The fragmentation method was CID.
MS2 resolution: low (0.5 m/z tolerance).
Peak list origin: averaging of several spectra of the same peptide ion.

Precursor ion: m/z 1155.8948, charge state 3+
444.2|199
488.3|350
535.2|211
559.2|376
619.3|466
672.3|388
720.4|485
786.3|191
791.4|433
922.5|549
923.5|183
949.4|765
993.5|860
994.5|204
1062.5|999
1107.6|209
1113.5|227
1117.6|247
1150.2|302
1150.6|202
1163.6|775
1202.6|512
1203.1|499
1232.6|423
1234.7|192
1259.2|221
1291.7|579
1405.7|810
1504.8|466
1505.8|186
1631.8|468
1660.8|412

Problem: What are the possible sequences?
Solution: DAADADINYIGLDGNIGC(+57.02)LVNGAGLAMATMDIIK
Reliability: 99%

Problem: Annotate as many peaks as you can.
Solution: 1062.5 b10, 993.5 y9, 1405.7 y14, 1163.6 y11, 949.4 b9, 1291.7 y13, 922.5 y8, 1202.6 y24^2, 720.4 y6, 1631.8 b16, 1504.8 y15, 619.3 y5, 791.4 y7, 1232.6 b12, 1660.8 b33^2, 672.3 b7, 559.2 b6, 488.3 y4, 1150.2 precursor-18^3, 1117.6 y22^2, 1259.2 y25^2, 1107.6 b22-18^2, 994.5 y9+i, 444.2 b5, 1234.7 y12, 786.3 b8, 1505.8 y15+i, 923.5 y8+i

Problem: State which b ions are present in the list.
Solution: b5, b6, b7, b8, b9, b10, b12, b16 and b33.

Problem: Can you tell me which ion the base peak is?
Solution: Peak m/z 1062.5 -> b10: the first 10 residues (DAADADINYI), charge 1+.

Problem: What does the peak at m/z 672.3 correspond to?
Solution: Peak m/z 672.3 -> b7: the first 7 residues (DAADADI), charge 1+.

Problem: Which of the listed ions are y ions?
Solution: y4, y5, y6, y7, y8, y9, y11, y12, y13, y14, y15, y22, y24 and y25.